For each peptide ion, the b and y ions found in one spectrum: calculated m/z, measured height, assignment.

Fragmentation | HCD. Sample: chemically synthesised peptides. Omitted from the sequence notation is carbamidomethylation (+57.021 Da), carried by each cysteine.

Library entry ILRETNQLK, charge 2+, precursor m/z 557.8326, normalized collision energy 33
MZ = 147.113; ab = 39; annotation = y1
MZ = 227.175; ab = 5; annotation = b2
MZ = 260.197; ab = 22; annotation = y2
MZ = 364.208; ab = 12; annotation = b6++
MZ = 383.277; ab = 5; annotation = b3
MZ = 388.255; ab = 2; annotation = y3
MZ = 428.238; ab = 20; annotation = b7++
MZ = 444.749; ab = 3; annotation = y7++
MZ = 484.780; ab = 4; annotation = b8++
MZ = 501.291; ab = 6; annotation = y8++
MZ = 502.298; ab = 2; annotation = y4
MZ = 512.319; ab = 4; annotation = b4
MZ = 603.346; ab = 3; annotation = y5
MZ = 613.367; ab = 8; annotation = b5
MZ = 727.410; ab = 46; annotation = b6
MZ = 732.389; ab = 5; annotation = y6
MZ = 855.468; ab = 100; annotation = b7
MZ = 888.490; ab = 6; annotation = y7
MZ = 968.552; ab = 40; annotation = b8
MZ = 1001.574; ab = 2; annotation = y8

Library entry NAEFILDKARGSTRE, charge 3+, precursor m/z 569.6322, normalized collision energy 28
MZ = 148.060; ab = 1; annotation = y1
MZ = 186.087; ab = 59; annotation = b2
MZ = 315.130; ab = 35; annotation = b3
MZ = 353.186; ab = 1; annotation = y6++
MZ = 388.704; ab = 3; annotation = y7++
MZ = 452.752; ab = 29; annotation = y8++
MZ = 462.198; ab = 9; annotation = b4
MZ = 501.766; ab = 1; annotation = b9++
MZ = 510.265; ab = 14; annotation = y9++
MZ = 549.263; ab = 2; annotation = y5
MZ = 566.807; ab = 52; annotation = y10++
MZ = 575.282; ab = 3; annotation = b5
MZ = 579.817; ab = 1; annotation = b10++
MZ = 623.349; ab = 54; annotation = y11++
MZ = 688.366; ab = 4; annotation = b6
MZ = 696.883; ab = 100; annotation = y12++
MZ = 761.405; ab = 90; annotation = y13++
MZ = 796.923; ab = 10; annotation = y14++
MZ = 803.393; ab = 1; annotation = b7

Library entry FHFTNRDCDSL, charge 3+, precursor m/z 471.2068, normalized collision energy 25
MZ = 110.071; ab = 2; annotation = imm H
MZ = 132.102; ab = 32; annotation = y1
MZ = 219.134; ab = 9; annotation = y2
MZ = 285.135; ab = 34; annotation = b2
MZ = 402.201; ab = 2; annotation = b6++
MZ = 432.203; ab = 9; annotation = b3
MZ = 459.714; ab = 5; annotation = b7++
MZ = 533.251; ab = 2; annotation = b4
MZ = 539.730; ab = 15; annotation = b8++
MZ = 597.243; ab = 65; annotation = b9++
MZ = 640.759; ab = 100; annotation = b10++

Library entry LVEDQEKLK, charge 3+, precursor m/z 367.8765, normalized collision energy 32
MZ = 147.113; ab = 100; annotation = y1
MZ = 213.160; ab = 25; annotation = b2
MZ = 260.197; ab = 69; annotation = y2
MZ = 323.200; ab = 7; annotation = y5++
MZ = 380.714; ab = 19; annotation = y6++
MZ = 388.292; ab = 58; annotation = y3
MZ = 445.235; ab = 9; annotation = y7++
MZ = 494.769; ab = 11; annotation = y8++
MZ = 517.334; ab = 47; annotation = y4
MZ = 645.393; ab = 29; annotation = y5
MZ = 760.420; ab = 94; annotation = y6
MZ = 842.425; ab = 4; annotation = b7
MZ = 889.463; ab = 56; annotation = y7

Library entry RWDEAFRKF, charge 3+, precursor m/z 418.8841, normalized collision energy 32
MZ = 166.086; ab = 30; annotation = y1
MZ = 294.181; ab = 9; annotation = y2
MZ = 299.179; ab = 6; annotation = y4++
MZ = 334.698; ab = 11; annotation = y5++
MZ = 343.188; ab = 8; annotation = b2
MZ = 450.282; ab = 20; annotation = y3
MZ = 458.215; ab = 100; annotation = b3
MZ = 481.236; ab = 7; annotation = b7++
MZ = 545.283; ab = 13; annotation = b8++
MZ = 587.257; ab = 49; annotation = b4
MZ = 597.351; ab = 53; annotation = y4
MZ = 658.294; ab = 8; annotation = b5
MZ = 668.388; ab = 27; annotation = y5
MZ = 797.430; ab = 5; annotation = y6
MZ = 805.363; ab = 4; annotation = b6
MZ = 912.457; ab = 2; annotation = y7

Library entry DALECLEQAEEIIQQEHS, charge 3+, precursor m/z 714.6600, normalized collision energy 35
MZ = 106.050; ab = 23; annotation = y1
MZ = 187.071; ab = 63; annotation = b2
MZ = 243.109; ab = 84; annotation = y2
MZ = 300.155; ab = 55; annotation = b3
MZ = 314.638; ab = 7; annotation = y5++
MZ = 371.180; ab = 19; annotation = y6++
MZ = 372.151; ab = 27; annotation = y3
MZ = 427.722; ab = 4; annotation = y7++
MZ = 429.198; ab = 23; annotation = b4
MZ = 500.210; ab = 39; annotation = y4
MZ = 589.229; ab = 16; annotation = b5
MZ = 628.269; ab = 63; annotation = y5
MZ = 702.313; ab = 24; annotation = b6
MZ = 741.353; ab = 100; annotation = y6
MZ = 854.437; ab = 37; annotation = y7
MZ = 959.414; ab = 8; annotation = b8
MZ = 983.479; ab = 20; annotation = y8
MZ = 1030.451; ab = 14; annotation = b9
MZ = 1112.522; ab = 12; annotation = y9
MZ = 1183.559; ab = 9; annotation = y10

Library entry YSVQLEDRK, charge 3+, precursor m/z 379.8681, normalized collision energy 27
MZ = 147.113; ab = 4; annotation = y1
MZ = 152.111; ab = 12; annotation = y2++
MZ = 209.624; ab = 5; annotation = y3++
MZ = 251.103; ab = 14; annotation = b2
MZ = 274.145; ab = 1; annotation = y4++
MZ = 303.214; ab = 25; annotation = y2
MZ = 330.687; ab = 8; annotation = y5++
MZ = 350.171; ab = 2; annotation = b3
MZ = 394.717; ab = 38; annotation = y6++
MZ = 418.241; ab = 32; annotation = y3
MZ = 444.251; ab = 40; annotation = y7++
MZ = 478.230; ab = 4; annotation = b4
MZ = 487.767; ab = 100; annotation = y8++
MZ = 547.283; ab = 59; annotation = y4
MZ = 660.367; ab = 88; annotation = y5
MZ = 788.426; ab = 66; annotation = y6

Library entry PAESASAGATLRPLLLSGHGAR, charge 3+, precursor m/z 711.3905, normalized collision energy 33
MZ = 169.097; ab = 88; annotation = b2
MZ = 175.119; ab = 29; annotation = y1
MZ = 298.140; ab = 66; annotation = b3
MZ = 385.172; ab = 14; annotation = b4
MZ = 456.209; ab = 9; annotation = b5
MZ = 556.788; ab = 4; annotation = b12++
MZ = 584.290; ab = 6; annotation = y6
MZ = 731.436; ab = 8; annotation = y14++
MZ = 759.947; ab = 45; annotation = y15++
MZ = 795.465; ab = 32; annotation = y16++
MZ = 838.981; ab = 84; annotation = y17++
MZ = 874.500; ab = 48; annotation = y18++
MZ = 918.016; ab = 66; annotation = y19++
MZ = 982.537; ab = 100; annotation = y20++
MZ = 1018.056; ab = 70; annotation = y21++
MZ = 1020.595; ab = 13; annotation = y10

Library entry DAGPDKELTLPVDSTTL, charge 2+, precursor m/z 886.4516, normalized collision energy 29
MZ = 132.102; ab = 2; annotation = y1
MZ = 187.071; ab = 2; annotation = b2
MZ = 233.150; ab = 28; annotation = y2
MZ = 244.093; ab = 1; annotation = b3
MZ = 334.197; ab = 5; annotation = y3
MZ = 421.229; ab = 1; annotation = y4
MZ = 456.173; ab = 2; annotation = b5
MZ = 464.225; ab = 16; annotation = b9++
MZ = 520.767; ab = 4; annotation = b10++
MZ = 536.256; ab = 3; annotation = y5
MZ = 569.293; ab = 8; annotation = b11++
MZ = 584.267; ab = 7; annotation = b6
MZ = 618.827; ab = 3; annotation = b12++
MZ = 676.341; ab = 3; annotation = b13++
MZ = 713.310; ab = 10; annotation = b7
MZ = 719.857; ab = 3; annotation = b14++
MZ = 732.377; ab = 71; annotation = y7
MZ = 826.394; ab = 16; annotation = b8
MZ = 845.461; ab = 10; annotation = y8
MZ = 927.442; ab = 21; annotation = b9
MZ = 1040.526; ab = 100; annotation = b10
MZ = 1137.579; ab = 2; annotation = b11
MZ = 1236.647; ab = 11; annotation = b12
MZ = 1351.674; ab = 6; annotation = b13
MZ = 1438.706; ab = 3; annotation = b14